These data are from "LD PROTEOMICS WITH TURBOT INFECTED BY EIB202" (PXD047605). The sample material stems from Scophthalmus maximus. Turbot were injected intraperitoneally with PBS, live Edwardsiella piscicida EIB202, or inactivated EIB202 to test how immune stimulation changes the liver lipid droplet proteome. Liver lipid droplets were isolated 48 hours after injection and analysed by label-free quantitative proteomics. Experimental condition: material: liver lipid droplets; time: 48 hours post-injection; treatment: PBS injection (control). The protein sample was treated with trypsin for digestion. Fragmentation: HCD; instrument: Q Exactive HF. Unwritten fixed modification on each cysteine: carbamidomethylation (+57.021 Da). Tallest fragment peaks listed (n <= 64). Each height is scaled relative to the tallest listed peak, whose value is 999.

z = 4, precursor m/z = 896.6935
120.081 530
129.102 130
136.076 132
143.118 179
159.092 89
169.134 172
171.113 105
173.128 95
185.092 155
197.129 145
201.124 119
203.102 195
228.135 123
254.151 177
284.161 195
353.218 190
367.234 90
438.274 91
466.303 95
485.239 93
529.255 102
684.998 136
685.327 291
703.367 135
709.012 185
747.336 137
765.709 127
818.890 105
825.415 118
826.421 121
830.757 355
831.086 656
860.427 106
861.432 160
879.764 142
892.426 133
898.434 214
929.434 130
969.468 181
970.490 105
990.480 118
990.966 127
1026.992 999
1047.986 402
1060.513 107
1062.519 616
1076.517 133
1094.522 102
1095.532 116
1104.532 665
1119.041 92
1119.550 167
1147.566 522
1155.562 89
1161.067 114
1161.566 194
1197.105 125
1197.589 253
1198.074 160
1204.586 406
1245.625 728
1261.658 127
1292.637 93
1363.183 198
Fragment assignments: y(7) 703.37; y(9) 969.47; y(9)++ 485.24; y(10) 1155.56; y(14)++ 818.89; y(15)++ 892.43; y(18)++ 1026.99; y(18)+++ 685.00; y(19)++ 1062.52; y(20)++ 1119.04; y(21)++ 1147.57; y(22)++ 1197.11; y(23)++ 1245.63; y(23)+++ 830.76; y(24)+++ 879.76; y(32)+++ 1161.57; b(2) 203.10; b(7) 747.34; b(8) 860.43; b(10) 1094.52; b(2)-H2O 185.09; b(3)-H2O 284.16; b(9)-H2O 929.43; b(10)-H2O 1076.52; GI-CO internal 143.12; PV-CO internal 169.13; GI internal 171.11; TV-CO internal 173.13; PV internal 197.13; TV internal 201.12; VQ internal 228.14; PVG internal 254.15; PVGI internal 367.23; PVGIA internal 438.27; imm(F) 120.08; imm(W) 159.09; y(18)+++ iso1 685.33; y(23)+++ iso1 831.09; b(10) iso1 1095.53; y(20)++ iso1 1119.55
Proposed peptides:
1) TTVQGMEISFPVGIAPTAFHCLAWHEGEVATAR (confidence 99%)
Mods: only the fixed ones
Molecular formula: C160H243N43O47S2
Theoretical neutral mass: 3582.7388 Da
Precursor error: +1.7 ppm
Explained intensity: 67%
Backbone bonds with an ion: 16 of 32
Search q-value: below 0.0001
Observed mass: 3582.745 Da
Residues whose order the peaks leave open: V3-E7, P16-A18, H20-A23, H25-E26, G27-R33